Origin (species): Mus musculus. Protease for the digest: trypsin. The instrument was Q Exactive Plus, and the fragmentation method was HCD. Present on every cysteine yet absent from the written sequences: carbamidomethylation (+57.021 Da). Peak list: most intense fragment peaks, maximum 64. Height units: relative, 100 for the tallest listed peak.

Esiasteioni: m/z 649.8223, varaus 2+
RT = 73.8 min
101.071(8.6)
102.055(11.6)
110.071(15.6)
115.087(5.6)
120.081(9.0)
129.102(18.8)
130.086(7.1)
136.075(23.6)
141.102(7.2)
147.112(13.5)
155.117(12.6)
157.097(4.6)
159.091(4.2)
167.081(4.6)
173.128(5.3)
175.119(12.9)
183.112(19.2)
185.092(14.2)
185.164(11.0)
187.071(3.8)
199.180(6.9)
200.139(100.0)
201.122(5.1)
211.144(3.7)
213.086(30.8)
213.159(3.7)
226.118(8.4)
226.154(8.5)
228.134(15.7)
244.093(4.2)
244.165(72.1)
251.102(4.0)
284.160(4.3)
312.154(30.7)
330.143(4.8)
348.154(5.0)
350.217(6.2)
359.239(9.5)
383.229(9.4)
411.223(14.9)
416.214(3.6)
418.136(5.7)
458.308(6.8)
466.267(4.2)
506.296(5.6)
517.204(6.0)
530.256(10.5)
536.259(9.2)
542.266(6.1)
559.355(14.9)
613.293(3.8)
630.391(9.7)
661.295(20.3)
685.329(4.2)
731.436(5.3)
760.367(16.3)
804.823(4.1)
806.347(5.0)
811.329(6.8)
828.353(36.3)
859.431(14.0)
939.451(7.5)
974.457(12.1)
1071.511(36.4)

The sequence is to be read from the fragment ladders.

Charge 2+ and m/z 649.8223 put the neutral mass of the precursor at 1297.630 Da.

y series from the C-terminal end, starting value H2O + H+ (19.018):
y1 147.112: +128.094 = K
y2 244.165: +97.053 = P
y4 416.214: +172.049 = a gap (could be D + G, in either order)
y5 530.256: +114.042 = N
y6 661.295: +131.039 = M
y7 760.367: +99.072 = V
y8 859.431: +99.064 = V
y9 974.457: +115.026 = D
y10 1071.511: +97.054 = P
The last y ion falls 227.13 short of MH+, which corresponds to a gap (could be A + R, or L/I + N, or Q + V, in either order)

That gives <gap 227.13>PDVVMN<gap 172.049>PK; these steps do not settle the rest.

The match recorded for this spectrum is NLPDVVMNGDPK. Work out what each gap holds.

The gap of 227.13 is NL, calculated 227.127.
The gap of 172.049 is GD, calculated 172.048.
Total: 1297.634 Da calculated, 1297.630 Da from the precursor.

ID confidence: 99%
Assignments: 147.11 is y1, 244.17 is y2, 416.21 is y4, 530.26 is y5, 661.30 is y6, 760.37 is y7, 859.43 is y8, 974.46 is y9, 1071.51 is y10, 536.26 is y10^2, 228.13 is b2, 129.10 is y1-18, 130.09 is y1-17, 226.15 is y2-18, 200.14 is a2, 185.09 is int(PD-28), 211.14 is int(LP), 213.09 is int(PD), 312.15 is int(PDV), 411.22 is int(PDVV), 418.14 is int(MNGD), 542.27 is int(PDVVM)